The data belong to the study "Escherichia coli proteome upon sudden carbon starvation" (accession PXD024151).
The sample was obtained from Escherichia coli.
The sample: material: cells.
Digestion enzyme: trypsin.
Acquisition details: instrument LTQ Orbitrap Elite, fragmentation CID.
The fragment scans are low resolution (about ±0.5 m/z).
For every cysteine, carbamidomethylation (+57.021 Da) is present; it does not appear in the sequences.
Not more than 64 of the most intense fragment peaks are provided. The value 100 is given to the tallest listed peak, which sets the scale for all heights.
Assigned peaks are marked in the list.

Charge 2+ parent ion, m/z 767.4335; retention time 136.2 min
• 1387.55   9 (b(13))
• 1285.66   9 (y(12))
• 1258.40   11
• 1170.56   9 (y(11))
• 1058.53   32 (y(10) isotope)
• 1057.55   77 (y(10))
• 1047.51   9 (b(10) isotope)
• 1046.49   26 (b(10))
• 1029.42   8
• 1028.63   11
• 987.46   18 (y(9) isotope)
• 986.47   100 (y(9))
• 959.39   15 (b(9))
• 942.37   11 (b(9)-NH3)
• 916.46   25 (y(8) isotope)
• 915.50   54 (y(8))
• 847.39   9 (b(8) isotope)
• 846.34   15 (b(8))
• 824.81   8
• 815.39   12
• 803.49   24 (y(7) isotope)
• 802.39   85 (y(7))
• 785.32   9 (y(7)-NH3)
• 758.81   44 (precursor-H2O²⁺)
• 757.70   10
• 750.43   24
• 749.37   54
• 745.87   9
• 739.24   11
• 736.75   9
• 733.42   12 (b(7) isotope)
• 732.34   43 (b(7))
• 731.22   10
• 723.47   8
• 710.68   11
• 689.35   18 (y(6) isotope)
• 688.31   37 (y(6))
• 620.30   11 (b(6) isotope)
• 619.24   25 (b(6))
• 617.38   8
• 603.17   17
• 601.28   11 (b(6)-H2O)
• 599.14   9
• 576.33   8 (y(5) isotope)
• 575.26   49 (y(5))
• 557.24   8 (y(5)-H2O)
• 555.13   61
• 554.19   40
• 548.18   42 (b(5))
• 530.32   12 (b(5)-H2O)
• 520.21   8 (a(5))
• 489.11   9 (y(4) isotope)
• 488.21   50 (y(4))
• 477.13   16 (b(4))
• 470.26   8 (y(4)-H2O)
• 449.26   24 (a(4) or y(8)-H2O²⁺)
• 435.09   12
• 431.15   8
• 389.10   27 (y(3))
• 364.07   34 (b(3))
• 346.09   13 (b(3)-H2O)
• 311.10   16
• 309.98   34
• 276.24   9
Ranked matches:
1) FTDIAALNLSVLEK	99%
PTMs: none
Calculated mass: 1532.8450 Da
Bond coverage: 11 of 13
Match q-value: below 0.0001
Organism: Escherichia coli
Measured neutral mass: 1532.852 Da